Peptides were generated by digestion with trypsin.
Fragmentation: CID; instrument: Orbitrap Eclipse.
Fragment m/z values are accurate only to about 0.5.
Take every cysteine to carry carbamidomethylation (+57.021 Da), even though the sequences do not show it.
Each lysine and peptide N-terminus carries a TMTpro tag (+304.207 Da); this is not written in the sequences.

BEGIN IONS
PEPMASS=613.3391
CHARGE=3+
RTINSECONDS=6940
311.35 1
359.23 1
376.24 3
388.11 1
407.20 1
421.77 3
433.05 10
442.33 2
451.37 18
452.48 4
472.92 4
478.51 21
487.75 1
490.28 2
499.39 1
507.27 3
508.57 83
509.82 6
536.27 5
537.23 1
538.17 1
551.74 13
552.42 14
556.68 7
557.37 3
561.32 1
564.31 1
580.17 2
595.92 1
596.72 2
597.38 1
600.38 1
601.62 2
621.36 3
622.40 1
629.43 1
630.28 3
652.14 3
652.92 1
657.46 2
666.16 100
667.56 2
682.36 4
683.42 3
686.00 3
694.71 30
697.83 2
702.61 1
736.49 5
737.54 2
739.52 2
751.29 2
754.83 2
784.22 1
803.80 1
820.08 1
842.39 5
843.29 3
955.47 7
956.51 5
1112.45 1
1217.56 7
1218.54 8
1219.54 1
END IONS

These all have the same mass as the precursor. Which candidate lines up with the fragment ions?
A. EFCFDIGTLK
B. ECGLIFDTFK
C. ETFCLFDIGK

C
b and y ions matched in the spectrum: 4 for A, 4 for B and 12 for C.

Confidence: 0.99
Fragment assignments:
y1: 451.37
y1 iso1: 452.48
b5²⁺: 478.51
a2: 507.27
y2: 508.57
b6²⁺: 551.74
y3: 621.36
y3 iso1: 622.40
b8²⁺: 666.16
b3: 682.36
b9²⁺: 694.71
y4: 736.49
y4 iso1: 737.54
b4: 842.39
b4 iso1: 843.29
b5: 955.47
b5 iso1: 956.51
b7: 1217.56